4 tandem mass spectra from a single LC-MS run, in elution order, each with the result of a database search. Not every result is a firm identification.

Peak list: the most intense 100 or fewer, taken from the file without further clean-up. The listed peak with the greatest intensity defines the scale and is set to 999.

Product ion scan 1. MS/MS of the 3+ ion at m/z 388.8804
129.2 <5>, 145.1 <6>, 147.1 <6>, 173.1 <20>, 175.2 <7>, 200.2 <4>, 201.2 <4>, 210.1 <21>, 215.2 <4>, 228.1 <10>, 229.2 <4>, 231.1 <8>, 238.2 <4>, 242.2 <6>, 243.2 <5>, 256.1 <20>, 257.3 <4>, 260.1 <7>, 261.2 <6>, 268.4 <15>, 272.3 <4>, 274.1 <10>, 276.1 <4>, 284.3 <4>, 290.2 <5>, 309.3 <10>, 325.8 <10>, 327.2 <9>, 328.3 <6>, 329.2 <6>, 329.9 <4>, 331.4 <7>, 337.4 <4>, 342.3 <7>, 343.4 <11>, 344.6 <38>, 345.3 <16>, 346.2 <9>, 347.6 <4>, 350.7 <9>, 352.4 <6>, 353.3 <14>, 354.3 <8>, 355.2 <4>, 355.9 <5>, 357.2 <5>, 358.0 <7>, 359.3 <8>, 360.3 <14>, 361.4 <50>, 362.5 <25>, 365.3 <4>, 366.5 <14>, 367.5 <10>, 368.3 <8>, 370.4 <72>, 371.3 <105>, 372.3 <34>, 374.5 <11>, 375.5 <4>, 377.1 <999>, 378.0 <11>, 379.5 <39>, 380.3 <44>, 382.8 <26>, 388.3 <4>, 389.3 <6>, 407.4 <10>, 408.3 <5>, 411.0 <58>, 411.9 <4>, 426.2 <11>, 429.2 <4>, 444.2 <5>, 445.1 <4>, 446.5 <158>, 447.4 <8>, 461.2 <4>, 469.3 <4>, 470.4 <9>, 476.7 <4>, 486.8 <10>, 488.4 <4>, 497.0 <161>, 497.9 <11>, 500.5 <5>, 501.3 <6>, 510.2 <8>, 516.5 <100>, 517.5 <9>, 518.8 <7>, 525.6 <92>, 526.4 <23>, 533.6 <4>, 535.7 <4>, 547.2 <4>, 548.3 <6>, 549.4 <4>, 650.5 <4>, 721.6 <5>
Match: N[Deamidated]GTAVADKFIK
Estimated confidence: confident
Peak identities:
| m/z | ion |
|---|---|
| 173.1 | b2 |
| 256.1 | b3-H2O |
| 361.4 | y6^2 |
| 411.0 | y7^2 |
| 446.5 | y8^2 |
| 497.0 | y9^2 |
| 516.5 | y10-H2O^2 |
| 525.6 | y10^2 |

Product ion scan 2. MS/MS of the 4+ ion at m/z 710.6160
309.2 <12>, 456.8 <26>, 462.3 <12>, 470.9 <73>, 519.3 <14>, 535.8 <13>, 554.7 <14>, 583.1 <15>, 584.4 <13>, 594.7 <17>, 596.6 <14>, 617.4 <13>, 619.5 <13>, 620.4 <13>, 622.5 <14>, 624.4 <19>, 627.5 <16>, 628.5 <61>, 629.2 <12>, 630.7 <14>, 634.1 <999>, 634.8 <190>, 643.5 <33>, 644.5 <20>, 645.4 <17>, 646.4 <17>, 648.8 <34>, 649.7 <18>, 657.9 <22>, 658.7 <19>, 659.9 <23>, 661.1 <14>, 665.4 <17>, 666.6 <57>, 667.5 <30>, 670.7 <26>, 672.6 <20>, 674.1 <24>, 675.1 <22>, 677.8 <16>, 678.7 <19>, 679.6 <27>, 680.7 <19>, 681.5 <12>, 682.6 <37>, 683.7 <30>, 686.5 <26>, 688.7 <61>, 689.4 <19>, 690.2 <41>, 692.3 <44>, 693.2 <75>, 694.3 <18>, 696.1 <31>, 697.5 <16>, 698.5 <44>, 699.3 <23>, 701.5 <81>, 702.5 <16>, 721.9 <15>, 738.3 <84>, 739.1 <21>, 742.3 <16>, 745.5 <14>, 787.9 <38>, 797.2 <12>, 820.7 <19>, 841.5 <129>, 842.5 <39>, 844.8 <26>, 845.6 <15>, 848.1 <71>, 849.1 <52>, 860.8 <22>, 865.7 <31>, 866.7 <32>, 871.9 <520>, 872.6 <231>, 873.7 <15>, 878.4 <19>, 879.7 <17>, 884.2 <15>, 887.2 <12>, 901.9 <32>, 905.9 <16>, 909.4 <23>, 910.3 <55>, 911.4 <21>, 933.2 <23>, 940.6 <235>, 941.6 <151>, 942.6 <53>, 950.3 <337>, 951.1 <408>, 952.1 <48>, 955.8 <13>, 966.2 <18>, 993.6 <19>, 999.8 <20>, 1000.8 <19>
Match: ILASNKDVVPNNVEEN[Deamidated]NEQDKVEIK
Estimated confidence: unlikely
Other candidates: ILASNKDVVPNNVEENN[Deamidated]EQDKVEIK, unlikely; ILASNKDVVPNNVEENNEQ[Deamidated]DKVEIK, unlikely; ILASNKDVVPNN[Deamidated]VEENNEQDKVEIK, unlikely
Positional isomers that this scan does not fully resolve.
Peak identities (best match):
| m/z | ion |
|---|---|
| 738.3 | y12^2 or b14-H2O^2 |
| 787.9 | y13^2 |
| 841.5 | b8 |
| 871.9 | y23^3 |
| 901.9 | y15^2 |
| 940.6 | b9 |
| 941.6 | b9 M+1 |
| 950.3 | y16^2 |

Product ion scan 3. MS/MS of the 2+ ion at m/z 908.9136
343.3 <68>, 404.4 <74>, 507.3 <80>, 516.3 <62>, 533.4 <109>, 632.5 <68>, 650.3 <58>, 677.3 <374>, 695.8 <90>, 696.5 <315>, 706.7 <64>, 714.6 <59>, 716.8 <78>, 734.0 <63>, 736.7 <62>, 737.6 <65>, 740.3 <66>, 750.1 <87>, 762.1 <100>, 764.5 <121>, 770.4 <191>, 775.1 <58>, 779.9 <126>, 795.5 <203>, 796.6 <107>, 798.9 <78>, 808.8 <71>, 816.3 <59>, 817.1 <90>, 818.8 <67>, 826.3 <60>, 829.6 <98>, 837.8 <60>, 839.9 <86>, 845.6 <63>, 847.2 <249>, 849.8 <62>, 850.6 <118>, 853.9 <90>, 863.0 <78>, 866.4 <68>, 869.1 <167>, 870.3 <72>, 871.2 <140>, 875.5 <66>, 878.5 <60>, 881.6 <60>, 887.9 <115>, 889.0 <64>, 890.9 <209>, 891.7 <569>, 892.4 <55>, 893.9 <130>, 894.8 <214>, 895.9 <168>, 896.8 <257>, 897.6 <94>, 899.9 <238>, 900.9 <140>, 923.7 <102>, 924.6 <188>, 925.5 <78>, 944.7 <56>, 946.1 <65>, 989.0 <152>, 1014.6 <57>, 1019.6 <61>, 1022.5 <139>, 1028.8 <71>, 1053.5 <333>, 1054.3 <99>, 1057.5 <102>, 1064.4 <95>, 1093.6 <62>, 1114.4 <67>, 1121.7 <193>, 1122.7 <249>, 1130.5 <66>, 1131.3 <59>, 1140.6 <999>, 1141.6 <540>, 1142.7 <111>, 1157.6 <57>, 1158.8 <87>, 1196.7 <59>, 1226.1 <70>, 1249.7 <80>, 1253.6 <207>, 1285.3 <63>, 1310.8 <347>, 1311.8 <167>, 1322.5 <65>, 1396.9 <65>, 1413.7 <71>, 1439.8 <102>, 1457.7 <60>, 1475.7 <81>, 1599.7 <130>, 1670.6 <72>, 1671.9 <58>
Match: YDVEGISEEVYEN[Deamidated]AAK
Estimated confidence: probable
Peak identities:
| m/z | ion |
|---|---|
| 404.4 | y4 |
| 507.3 | b4 |
| 516.3 | y5-NH3 |
| 533.4 | y5 |
| 677.3 | b6 |
| 696.5 | y6 |
| 764.5 | b7 |
| 795.5 | y7 |
| 796.6 | y7 M+1 |
| 875.5 | b8-H2O |
| 899.9 | parent-H2O^2 |
| 924.6 | y8 |
| 925.5 | y8 M+1 |
| 1022.5 | b9 |
| 1053.5 | y9 |
| 1054.3 | y9 M+1 |
| 1093.6 | a10 |
| 1121.7 | b10 |
| 1122.7 | y10-H2O |
| 1140.6 | y10 |
| 1141.6 | y10 M+1 |
| 1253.6 | y11 |
| 1310.8 | y12 |
| 1311.8 | y12 M+1 |
| 1413.7 | b12 |
| 1439.8 | y13 |
| 1599.7 | b14 |

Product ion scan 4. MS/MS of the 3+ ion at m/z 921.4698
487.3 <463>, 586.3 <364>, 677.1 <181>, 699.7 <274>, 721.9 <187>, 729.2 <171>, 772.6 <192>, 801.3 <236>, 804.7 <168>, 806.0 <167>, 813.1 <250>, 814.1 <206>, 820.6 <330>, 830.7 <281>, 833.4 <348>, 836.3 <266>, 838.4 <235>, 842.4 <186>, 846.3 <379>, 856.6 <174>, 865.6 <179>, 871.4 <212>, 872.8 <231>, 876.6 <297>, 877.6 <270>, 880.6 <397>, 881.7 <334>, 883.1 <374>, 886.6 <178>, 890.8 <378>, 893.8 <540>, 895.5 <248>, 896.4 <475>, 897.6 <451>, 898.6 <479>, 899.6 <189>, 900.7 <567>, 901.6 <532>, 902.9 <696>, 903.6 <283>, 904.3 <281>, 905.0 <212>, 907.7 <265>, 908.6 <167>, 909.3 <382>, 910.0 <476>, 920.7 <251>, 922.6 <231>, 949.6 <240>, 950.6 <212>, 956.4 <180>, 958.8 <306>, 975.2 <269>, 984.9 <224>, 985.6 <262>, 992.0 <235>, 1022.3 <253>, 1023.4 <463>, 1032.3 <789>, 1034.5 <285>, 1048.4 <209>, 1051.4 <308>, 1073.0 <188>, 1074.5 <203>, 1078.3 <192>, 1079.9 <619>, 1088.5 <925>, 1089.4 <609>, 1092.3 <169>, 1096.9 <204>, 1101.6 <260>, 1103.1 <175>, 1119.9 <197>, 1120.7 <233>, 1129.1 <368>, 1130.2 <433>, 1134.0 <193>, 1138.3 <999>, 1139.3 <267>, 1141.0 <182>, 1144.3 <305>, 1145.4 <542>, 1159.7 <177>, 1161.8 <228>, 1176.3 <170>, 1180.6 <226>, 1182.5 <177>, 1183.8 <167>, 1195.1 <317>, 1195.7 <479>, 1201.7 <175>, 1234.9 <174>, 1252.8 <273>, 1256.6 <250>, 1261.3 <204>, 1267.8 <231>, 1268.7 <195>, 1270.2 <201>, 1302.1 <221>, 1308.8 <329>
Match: GTTLTIDDSVVNRDIEGEFIVPEGGK isolated at M+1
Estimated confidence: likely
Other candidates: GTTLTIDDSVVN[Deamidated]RDIEGEFIVPEGGK, unlikely
The extra dalton could be deamidation or an isotope peak.
Peak identities (best match):
| m/z | ion |
|---|---|
| 487.3 | y5 |
| 586.3 | y6 |
| 846.3 | y8 |
| 865.6 | b16^2 |
| 893.8 | b17^2 |
| 904.3 | b9 |
| 958.8 | b18^2 |
| 1032.3 | y10 |
| 1088.5 | b20^2 or y20^2 |
| 1138.3 | b21^2 |
| 1144.3 | y21^2 |
| 1195.1 | y22^2 |
| 1302.1 | y24^2 |

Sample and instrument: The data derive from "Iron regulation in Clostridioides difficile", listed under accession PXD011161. Organism(s): Clostridioides difficile 050-P50-2011. The sample: material: cells (cytoplasmic proteome); genotype: wild type; treatment: low iron; dose: 0.2 µM iron; time: exponential growth phase; medium: Clostridium difficile minimal medium (CDMM). The protein sample was treated with trypsin for digestion. Acquisition details: instrument LTQ Orbitrap Elite, fragmentation CID. Fragments were measured at unit resolution, so match them within 0.5 m/z.